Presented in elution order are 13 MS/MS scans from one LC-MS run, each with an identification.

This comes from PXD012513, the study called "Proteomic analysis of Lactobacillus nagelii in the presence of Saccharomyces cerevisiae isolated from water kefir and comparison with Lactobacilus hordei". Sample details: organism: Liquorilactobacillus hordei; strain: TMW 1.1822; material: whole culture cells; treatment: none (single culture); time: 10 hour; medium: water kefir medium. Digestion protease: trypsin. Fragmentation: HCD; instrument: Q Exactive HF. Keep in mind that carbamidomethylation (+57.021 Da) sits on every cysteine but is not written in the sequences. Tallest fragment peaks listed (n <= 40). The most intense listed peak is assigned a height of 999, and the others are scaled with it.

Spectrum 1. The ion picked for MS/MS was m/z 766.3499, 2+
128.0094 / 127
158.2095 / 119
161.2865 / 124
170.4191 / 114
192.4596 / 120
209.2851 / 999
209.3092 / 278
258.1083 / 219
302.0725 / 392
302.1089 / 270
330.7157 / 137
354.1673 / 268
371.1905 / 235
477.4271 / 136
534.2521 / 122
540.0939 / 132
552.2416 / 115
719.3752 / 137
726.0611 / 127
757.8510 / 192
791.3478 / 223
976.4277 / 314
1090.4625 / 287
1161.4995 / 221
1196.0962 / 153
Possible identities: {"QELANGQDAAQACR": "90%"}
Modifications: only the fixed ones
Peak identities:
258.1083: b2
354.1673: b3-NH3
371.1905: b3
534.2521: y4
757.8510: precursor-NH3(2+)
791.3478: y7
976.4277: y9
1090.4625: y10
1161.4995: y11

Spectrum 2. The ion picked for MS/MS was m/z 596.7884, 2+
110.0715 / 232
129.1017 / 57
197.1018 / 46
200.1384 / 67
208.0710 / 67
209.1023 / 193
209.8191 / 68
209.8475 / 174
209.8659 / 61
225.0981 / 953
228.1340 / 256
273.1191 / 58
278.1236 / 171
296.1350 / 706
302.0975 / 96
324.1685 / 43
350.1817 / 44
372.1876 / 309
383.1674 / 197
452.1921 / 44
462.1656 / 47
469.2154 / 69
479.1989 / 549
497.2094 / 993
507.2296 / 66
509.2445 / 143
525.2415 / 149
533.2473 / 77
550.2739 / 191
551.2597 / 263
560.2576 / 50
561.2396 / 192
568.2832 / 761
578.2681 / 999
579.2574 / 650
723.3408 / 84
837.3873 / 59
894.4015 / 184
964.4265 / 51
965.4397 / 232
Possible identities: {"INAGNSGQFER": "90%"}
Modifications: none
Peak identities:
200.1384: a2
228.1340: b2
723.3408: y6
837.3873: y7
894.4015: y8
965.4397: y9

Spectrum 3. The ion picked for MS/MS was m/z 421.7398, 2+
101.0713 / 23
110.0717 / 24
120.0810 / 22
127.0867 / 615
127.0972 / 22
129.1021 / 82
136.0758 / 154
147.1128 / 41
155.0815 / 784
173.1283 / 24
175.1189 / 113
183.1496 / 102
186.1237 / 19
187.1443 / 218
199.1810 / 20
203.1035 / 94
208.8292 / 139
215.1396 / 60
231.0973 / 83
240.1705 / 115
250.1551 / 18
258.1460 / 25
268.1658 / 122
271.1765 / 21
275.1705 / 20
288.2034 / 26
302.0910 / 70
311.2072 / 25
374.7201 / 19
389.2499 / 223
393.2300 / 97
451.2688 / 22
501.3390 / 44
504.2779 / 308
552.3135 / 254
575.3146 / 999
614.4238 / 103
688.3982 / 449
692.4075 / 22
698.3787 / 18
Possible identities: {"GPIADTLR": "99%"}
Modifications: none
Peak identities:
127.0867: a2
155.0815: b2
175.1189: y1
187.1443: int TL-CO
215.1396: int TL
240.1705: a3
250.1551: b3-H2O
268.1658: b3
271.1765: y2-NH3
288.2034: y2
389.2499: y3
393.2300: y7(2+)
504.2779: y4
575.3146: y5
688.3982: y6

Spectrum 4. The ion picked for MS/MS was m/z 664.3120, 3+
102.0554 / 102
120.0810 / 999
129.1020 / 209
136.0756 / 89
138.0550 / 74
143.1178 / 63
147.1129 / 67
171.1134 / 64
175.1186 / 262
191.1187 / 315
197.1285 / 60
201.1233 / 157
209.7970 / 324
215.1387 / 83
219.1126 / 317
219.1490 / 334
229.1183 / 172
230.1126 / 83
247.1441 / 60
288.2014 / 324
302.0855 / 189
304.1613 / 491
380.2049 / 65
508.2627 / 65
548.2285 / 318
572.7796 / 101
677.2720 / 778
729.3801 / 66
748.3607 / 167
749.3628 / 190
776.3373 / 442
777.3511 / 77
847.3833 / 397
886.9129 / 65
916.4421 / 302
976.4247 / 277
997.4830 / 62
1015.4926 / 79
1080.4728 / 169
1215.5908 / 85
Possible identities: {"FADDKPIEVEAVEEDER": "99%"}
Modifications: none
Peak identities:
102.0554: imm. E
120.0810: imm. F
143.1178: int AV-CO
171.1134: int AV
175.1186: y1
191.1187: a2
201.1233: int EV-CO
219.1126: b2
229.1183: int EV
304.1613: y2
508.2627: b9(2+)
548.2285: y4
572.7796: b10(2+)
677.2720: y5
776.3373: y6
847.3833: y7
886.9129: y15(2+)
916.4421: b8
976.4247: y8
1215.5908: b11

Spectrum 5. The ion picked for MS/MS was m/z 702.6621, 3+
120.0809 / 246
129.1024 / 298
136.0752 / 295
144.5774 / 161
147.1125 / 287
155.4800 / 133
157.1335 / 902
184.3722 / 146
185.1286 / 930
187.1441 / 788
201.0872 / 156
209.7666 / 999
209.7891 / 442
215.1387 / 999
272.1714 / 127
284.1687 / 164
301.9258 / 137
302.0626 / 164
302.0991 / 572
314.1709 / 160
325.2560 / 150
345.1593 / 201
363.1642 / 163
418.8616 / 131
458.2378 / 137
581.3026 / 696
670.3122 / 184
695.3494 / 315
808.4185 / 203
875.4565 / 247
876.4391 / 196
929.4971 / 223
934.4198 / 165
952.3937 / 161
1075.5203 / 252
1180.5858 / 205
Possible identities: {"IAEGTMCYTGDVLNPAEHK": "90%"}
Modifications: only the fixed ones
Peak identities:
129.1024: y1-H2O
136.0752: imm. Y
147.1125: y1
157.1335: a2
185.1286: b2
284.1687: y2
314.1709: b3
581.3026: y5
695.3494: y6
808.4185: y7
1180.5858: y11

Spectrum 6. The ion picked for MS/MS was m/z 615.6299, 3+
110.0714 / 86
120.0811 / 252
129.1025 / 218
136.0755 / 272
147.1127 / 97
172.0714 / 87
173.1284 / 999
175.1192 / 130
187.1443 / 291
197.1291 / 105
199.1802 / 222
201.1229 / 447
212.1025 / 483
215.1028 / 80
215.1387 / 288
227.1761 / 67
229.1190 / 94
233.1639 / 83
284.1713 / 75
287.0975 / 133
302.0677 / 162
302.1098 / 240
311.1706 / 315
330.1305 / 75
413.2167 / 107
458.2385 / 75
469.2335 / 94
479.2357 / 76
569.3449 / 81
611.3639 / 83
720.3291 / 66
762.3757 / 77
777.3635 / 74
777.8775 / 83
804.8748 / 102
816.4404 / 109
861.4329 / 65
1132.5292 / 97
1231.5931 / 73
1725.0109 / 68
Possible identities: {"NGDVDIVEDNYSLVHR": "90%"}
Modifications: none
Peak identities:
110.0714: imm. H
136.0755: imm. Y
172.0714: b2
175.1192: y1
287.0975: b3
611.3639: y5
1132.5292: y9
1231.5931: y10

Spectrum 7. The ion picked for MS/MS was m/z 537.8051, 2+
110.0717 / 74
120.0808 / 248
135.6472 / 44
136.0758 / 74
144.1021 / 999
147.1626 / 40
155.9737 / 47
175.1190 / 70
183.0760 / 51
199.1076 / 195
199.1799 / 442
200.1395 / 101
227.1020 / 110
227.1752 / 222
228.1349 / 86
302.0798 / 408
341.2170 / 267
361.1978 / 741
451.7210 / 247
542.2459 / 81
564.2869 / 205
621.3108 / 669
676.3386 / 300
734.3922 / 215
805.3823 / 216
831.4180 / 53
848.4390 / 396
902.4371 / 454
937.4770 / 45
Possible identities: {"LLNLGGGFGAR": "99%"}
Modifications: none
Peak identities:
120.0808: imm. F
175.1190: y1
199.1799: a2
227.1752: b2
228.1349: int LGG
341.2170: b3
564.2869: y6
621.3108: y7
734.3922: y8
831.4180: y9-NH3
848.4390: y9

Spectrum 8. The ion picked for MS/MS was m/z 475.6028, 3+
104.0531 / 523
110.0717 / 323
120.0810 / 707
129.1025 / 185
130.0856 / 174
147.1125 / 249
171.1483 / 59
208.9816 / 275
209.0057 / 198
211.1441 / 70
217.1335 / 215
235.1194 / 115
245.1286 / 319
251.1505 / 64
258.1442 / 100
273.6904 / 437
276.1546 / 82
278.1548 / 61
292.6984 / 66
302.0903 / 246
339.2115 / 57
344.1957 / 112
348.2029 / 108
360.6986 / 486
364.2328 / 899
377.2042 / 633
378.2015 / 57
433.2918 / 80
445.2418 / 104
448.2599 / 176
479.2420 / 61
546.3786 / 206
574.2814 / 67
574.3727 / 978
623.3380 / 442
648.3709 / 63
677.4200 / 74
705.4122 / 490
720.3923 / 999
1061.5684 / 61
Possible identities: {"LLHPIMPFVTEK": "99%"}
Modifications: none
Peak identities:
104.0531: imm. M
110.0717: imm. H
120.0810: imm. F
129.1025: y1-H2O
130.0856: y1-NH3
147.1125: y1
211.1441: int PI
217.1335: int PF-CO
235.1194: int HP
245.1286: int PF
251.1505: int LH
258.1442: y2-H2O
276.1546: y2
344.1957: int PFV
348.2029: int LHP
360.6986: y6(2+)
364.2328: b3
377.2042: y3
445.2418: int PFVT
479.2420: int HPIM
546.3786: a5
574.3727: b5
623.3380: y5
677.4200: a6
705.4122: b6
720.3923: y6
1061.5684: y9

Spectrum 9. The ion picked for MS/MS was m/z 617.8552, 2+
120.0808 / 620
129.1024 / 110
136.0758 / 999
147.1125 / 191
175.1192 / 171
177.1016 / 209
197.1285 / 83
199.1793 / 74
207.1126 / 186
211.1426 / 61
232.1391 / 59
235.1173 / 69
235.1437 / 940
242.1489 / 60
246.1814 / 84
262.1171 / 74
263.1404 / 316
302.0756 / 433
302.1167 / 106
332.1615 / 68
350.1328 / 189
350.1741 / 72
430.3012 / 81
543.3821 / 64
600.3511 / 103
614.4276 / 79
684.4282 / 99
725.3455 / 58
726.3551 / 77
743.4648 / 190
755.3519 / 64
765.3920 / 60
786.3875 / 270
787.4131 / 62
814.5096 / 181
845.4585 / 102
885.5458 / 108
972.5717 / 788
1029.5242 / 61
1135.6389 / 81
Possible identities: {"VYSAAEAIALVK": "99%"}
Modifications: none
Peak identities:
129.1024: y1-H2O
136.0758: imm. Y
147.1125: y1
235.1437: a2
246.1814: y2
263.1404: b2
332.1615: b3-H2O
350.1741: b3
430.3012: y4
543.3821: y5
614.4276: y6
743.4648: y7
787.4131: b8-H2O
814.5096: y8
885.5458: y9
972.5717: y10
1135.6389: y11

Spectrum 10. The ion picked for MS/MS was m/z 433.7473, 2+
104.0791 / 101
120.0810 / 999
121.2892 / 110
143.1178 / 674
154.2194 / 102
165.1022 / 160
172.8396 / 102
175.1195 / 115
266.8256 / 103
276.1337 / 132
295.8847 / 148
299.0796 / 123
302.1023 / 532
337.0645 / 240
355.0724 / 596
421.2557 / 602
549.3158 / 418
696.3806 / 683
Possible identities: {"GLFQFVR": "95%"}
Modifications: none
Peak identities:
120.0810: imm. F
143.1178: a2
175.1195: y1
276.1337: int FQ
421.2557: y3
549.3158: y4
696.3806: y5

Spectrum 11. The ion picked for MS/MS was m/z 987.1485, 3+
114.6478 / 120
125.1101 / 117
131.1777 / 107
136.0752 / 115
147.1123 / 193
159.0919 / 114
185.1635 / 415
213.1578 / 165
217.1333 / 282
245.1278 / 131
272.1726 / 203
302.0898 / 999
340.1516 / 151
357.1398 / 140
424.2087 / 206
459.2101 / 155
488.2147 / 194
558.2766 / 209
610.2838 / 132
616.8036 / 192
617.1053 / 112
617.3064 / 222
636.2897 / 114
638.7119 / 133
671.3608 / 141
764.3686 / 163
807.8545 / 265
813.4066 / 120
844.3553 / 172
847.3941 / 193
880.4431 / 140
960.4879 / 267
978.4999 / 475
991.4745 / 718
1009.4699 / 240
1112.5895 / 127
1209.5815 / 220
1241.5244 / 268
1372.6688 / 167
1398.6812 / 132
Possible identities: {"AAHDAGLQTIPGSDGPVYSLEEVQEFTK": "90%"}
Modifications: none
Peak identities:
136.0752: imm. Y
147.1123: y1
357.1398: int PGSD
424.2087: b9-H2O(2+)
459.2101: int SLEE
558.2766: b12-NH3(2+)
764.3686: b8
813.4066: y14(2+)
847.3941: b9-H2O
880.4431: y7
960.4879: b10-H2O
978.4999: b10
991.4745: y18(2+)
1009.4699: y8
1372.6688: y11

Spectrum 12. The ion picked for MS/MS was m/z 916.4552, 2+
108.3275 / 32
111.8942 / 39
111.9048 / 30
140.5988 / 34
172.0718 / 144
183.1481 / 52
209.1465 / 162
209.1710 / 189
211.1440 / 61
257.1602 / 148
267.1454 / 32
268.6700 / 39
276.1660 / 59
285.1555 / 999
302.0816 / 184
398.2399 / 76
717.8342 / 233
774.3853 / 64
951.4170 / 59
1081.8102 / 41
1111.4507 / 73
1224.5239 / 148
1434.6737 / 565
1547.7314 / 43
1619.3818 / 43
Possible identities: {"NGLLPIICCGESLETR": "90%"}
Modifications: only the fixed ones
Peak identities:
172.0718: b2
183.1481: int LP-CO
211.1440: int LP
257.1602: a3
267.1454: b3-H2O
276.1660: y2
285.1555: b3
398.2399: b4
717.8342: y12(2+)
774.3853: y13(2+)
951.4170: y8
1111.4507: y9
1224.5239: y10
1434.6737: y12

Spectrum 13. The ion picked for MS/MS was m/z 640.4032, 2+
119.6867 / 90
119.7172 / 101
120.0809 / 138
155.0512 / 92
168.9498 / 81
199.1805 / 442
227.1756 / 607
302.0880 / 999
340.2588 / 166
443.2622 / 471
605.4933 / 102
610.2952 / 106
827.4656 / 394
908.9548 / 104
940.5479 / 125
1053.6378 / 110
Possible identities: {"LLLLGDLVPQAK": "90%"}
Modifications: none
Peak identities:
199.1805: a2
227.1756: b2
340.2588: b3
443.2622: y4
827.4656: y8
940.5479: y9
1053.6378: y10